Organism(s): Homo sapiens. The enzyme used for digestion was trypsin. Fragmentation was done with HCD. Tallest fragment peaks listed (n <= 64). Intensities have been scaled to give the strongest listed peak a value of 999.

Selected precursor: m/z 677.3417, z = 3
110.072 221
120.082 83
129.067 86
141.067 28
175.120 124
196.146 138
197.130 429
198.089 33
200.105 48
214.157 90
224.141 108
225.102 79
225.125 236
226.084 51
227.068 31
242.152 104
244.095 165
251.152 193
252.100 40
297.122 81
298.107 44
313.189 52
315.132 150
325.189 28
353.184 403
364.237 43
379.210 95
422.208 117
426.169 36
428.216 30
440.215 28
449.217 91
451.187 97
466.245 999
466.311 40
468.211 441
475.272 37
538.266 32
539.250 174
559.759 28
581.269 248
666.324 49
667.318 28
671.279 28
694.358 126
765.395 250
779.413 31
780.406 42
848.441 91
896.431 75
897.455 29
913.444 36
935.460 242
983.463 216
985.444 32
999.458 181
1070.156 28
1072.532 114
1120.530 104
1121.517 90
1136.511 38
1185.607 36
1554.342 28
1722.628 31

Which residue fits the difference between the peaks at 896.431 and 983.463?
The residue mass of serine (S) is 87.032, which matches the gap of 87.032.

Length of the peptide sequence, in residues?
It contains 18 residues.

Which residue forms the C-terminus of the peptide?
Arginine [R].

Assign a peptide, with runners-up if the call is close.
QLQDAQILHSMAIDSGFR
Chance of being right: 90%
Lower-ranked matches: none

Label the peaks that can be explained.
175.120 y1, 379.210 y3, 466.245 y4, 581.269 y5, 694.358 y6, 765.395 y7, 896.431 y8, 983.463 y9, 1120.530 y10, 242.152 b2, 449.217 y4-NH3, 224.141 b2-H2O, 225.125 b2-NH3, 353.184 b3-NH3, 468.211 b4-NH3, 538.266 b5-H2O, 539.250 b5-NH3, 666.324 b6-H2O, 779.413 b7-H2O, 214.157 a2, 200.105 internal-AQ, 225.102 internal-HS, 244.095 internal-QD, 251.152 internal-LH, 313.189 internal-AQI, 315.132 internal-QDA, 364.237 internal-ILH, 428.216 internal-LQDA, 110.072 imm. H, 120.082 imm. F

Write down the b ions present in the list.
b2.

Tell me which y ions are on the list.
y1, y3, y4, y5, y6, y7, y8, y9 and y10.

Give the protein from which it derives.
tRNA wybutosine-synthesizing protein 3 homolog (TYW3, Q6IPR3), residues 111 to 128.